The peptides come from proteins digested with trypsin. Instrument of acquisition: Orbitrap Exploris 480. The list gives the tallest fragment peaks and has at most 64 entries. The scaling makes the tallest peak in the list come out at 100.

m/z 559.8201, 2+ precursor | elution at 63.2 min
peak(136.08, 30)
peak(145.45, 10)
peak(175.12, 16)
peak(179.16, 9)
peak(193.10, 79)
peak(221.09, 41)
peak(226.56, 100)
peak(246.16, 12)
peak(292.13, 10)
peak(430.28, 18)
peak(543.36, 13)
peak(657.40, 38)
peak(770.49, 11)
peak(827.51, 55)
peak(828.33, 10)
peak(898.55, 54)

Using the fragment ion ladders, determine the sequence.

For the precursor at m/z 559.8201 in charge state 2+, the neutral mass is 1117.626 Da.

From a start of water plus a proton (19.018), the y ions read from the C-terminal end:
y1 175.12: +156.10 = R
y2 246.16: +71.04 = A
y4 430.28: +184.12 = perhaps A + L/I (order unknown)
y5 543.36: +113.08 = L/I
y6 657.40: +114.04 = N
y7 770.49: +113.09 = L/I
y8 827.51: +57.02 = G
y9 898.55: +71.04 = A
Spacing between the final y ion and MH+: 220.08 = perhaps G + Y (order unknown)

b ions, from the N-terminus, starting at a proton (1.007):
b2 221.09: +220.08 = perhaps G + Y (order unknown)
b3 292.13: +71.04 = A

Partial sequence: {220.08}AGLNL{184.12}AR. L = Leu or Ile.

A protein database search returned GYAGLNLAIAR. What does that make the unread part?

- GY: calculated 220.085, observed 220.08
- AI: calculated 184.121, observed 184.12
Calculated mass 1117.624 Da; observed 1117.626 Da.

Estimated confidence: high, 99%
Identified fragments:
- y_1, 175.12
- y_2, 246.16
- y_4, 430.28
- y_5, 543.36
- y_6, 657.40
- y_7, 770.49
- y_8, 827.51
- y_9, 898.55
- b_2, 221.09
- b_3, 292.13
- a_2, 193.10
- Y immonium, 136.08